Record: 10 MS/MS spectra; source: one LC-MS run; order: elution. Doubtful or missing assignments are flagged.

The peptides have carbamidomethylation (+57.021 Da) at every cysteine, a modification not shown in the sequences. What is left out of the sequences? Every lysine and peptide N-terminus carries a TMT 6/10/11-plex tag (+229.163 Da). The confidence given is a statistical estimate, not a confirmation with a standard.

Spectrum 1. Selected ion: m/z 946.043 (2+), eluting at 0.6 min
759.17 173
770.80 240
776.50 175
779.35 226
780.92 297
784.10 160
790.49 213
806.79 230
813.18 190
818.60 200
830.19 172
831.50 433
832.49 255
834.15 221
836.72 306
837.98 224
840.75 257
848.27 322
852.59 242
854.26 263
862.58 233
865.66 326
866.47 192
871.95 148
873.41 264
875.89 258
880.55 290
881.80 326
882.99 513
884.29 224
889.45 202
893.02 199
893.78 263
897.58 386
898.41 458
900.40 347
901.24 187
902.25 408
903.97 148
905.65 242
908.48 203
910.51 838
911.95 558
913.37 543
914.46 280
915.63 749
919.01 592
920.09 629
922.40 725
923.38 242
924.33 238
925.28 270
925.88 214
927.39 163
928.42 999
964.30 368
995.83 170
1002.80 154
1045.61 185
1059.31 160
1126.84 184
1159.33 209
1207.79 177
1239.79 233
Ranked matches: none found

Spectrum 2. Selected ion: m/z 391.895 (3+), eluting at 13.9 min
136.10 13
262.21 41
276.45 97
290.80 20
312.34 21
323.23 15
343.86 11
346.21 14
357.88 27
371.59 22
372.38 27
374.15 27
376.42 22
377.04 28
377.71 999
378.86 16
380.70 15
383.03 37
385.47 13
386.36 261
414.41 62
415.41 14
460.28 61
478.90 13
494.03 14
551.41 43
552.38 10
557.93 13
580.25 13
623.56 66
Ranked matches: no peptide assigned

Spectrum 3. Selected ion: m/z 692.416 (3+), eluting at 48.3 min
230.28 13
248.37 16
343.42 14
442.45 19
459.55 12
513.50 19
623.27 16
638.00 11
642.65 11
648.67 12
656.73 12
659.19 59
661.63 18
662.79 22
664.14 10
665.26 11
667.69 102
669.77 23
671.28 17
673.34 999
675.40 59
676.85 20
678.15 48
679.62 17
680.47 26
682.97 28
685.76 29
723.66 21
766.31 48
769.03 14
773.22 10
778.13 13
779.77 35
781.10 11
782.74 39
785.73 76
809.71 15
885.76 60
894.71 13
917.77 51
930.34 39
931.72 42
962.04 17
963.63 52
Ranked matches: unknown

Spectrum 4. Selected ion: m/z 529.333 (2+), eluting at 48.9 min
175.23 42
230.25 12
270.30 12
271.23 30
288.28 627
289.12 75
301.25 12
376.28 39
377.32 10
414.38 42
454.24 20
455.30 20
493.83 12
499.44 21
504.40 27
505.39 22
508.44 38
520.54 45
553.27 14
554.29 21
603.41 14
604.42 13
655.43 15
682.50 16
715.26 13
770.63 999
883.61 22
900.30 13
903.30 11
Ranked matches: {"ALIQDIR": "55%", "AILQDLR": "10%", "ALLQDLR": "10%", "something else": "25%"}
Ion assignments, assuming the first:
m/z 175.23: y1
m/z 288.28: y2
m/z 301.25: b1
m/z 414.38: b2
m/z 770.63: b5
m/z 883.61: b6
m/z 271.23: y2-NH3
m/z 499.44: a3
m/z 520.54: precursor-H2O++

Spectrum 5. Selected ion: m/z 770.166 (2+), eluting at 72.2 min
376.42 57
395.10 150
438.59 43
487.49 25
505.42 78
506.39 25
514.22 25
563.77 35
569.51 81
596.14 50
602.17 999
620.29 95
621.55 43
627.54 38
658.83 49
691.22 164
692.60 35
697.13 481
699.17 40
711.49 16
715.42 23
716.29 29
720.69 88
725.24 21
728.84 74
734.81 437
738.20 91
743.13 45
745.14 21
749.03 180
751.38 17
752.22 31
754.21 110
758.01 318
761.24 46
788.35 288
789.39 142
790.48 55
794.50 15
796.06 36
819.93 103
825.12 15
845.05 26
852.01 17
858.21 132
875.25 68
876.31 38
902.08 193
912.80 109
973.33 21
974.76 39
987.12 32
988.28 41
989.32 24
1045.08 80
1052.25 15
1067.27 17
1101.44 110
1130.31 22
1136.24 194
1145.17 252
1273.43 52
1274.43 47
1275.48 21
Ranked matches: no reliable match

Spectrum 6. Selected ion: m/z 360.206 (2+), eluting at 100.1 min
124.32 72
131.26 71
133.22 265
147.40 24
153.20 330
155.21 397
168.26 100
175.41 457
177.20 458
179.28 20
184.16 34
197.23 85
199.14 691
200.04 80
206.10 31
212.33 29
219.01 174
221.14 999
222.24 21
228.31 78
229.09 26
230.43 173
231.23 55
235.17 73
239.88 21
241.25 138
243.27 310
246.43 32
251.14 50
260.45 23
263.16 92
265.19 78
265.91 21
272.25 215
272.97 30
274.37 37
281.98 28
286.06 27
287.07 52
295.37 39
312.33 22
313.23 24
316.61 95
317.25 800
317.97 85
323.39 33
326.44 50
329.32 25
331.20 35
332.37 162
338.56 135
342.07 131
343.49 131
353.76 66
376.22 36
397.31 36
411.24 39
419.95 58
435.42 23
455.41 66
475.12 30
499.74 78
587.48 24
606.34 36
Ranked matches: unidentified

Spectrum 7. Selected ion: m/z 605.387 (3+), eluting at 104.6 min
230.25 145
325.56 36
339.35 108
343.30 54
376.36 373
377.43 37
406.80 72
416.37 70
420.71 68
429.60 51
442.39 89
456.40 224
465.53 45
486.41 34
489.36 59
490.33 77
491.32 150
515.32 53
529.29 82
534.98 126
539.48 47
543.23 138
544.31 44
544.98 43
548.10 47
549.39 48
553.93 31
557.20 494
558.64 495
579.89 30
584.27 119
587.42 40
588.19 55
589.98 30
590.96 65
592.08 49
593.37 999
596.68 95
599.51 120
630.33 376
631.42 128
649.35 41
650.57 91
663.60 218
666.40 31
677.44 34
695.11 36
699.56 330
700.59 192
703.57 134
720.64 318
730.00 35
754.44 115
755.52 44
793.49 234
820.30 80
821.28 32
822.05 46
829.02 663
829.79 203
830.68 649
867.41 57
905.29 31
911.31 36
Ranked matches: {"WVDGAKPLLK": "65%", "something else": "35%"}
Ion assignments:
m/z 376.36: y1
m/z 489.36: y2
m/z 699.56: y4
m/z 529.29: y5++
m/z 593.37: y7++
m/z 650.57: y8++
m/z 416.37: b1
m/z 515.32: b2
m/z 630.33: b3
m/z 558.64: b6++
m/z 663.60: b8++
m/z 599.51: precursor-H2O+++
m/z 377.43: y1 13C
m/z 631.42: b3 13C
m/z 700.59: y4 13C

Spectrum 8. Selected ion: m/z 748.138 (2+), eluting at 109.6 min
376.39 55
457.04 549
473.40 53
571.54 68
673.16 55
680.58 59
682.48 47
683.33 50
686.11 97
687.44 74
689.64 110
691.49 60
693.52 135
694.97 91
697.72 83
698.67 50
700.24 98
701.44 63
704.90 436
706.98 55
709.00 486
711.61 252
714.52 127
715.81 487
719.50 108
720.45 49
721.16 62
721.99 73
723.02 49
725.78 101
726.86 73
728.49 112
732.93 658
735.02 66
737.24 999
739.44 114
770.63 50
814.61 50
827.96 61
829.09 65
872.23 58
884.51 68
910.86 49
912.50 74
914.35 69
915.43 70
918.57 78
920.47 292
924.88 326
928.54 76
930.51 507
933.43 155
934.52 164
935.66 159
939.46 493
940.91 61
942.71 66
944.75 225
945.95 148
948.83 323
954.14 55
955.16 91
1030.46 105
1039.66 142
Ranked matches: not identified

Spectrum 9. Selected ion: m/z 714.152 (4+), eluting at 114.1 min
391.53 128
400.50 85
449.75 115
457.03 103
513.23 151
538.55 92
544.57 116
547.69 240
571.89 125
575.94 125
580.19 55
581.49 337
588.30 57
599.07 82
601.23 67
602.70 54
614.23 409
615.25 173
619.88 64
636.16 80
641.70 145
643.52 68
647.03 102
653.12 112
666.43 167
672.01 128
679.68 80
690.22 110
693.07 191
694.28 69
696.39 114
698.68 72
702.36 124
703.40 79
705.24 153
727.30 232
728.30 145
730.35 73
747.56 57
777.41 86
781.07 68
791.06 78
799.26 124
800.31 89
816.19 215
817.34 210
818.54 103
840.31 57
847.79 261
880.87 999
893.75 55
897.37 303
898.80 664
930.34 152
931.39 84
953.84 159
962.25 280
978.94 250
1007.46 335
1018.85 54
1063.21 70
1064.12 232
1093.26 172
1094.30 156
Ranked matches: not identified

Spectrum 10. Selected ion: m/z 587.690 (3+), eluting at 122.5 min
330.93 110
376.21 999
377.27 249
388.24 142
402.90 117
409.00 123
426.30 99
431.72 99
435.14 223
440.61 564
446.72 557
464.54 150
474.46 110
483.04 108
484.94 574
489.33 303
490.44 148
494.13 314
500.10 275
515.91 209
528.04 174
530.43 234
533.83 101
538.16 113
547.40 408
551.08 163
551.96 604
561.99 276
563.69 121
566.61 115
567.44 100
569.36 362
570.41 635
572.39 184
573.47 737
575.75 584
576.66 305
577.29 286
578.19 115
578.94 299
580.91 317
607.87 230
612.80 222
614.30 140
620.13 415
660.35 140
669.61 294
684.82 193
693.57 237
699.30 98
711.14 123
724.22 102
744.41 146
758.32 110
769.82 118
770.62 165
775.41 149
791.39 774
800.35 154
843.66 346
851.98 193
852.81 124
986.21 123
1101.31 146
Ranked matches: no confident match

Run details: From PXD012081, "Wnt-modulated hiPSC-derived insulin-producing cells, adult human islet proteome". Origin (species): Homo sapiens. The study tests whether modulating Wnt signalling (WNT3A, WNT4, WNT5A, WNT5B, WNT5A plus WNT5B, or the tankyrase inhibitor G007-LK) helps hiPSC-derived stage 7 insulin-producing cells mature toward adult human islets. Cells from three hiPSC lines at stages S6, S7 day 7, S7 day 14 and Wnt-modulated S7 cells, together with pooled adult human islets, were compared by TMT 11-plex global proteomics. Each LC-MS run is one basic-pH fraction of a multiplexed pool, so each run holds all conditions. The sample: run type: fraction series; material: hiPSC-derived pancreatic endocrine cells and adult pancreatic islets (mixed in TMT pool); extract: basic pH reversed-phase peptide fraction. Protease for the digest: trypsin. Instrument used: Orbitrap Fusion. Fragmentation used: CID. Low-resolution MS/MS; allow 0.5 m/z on fragment masses.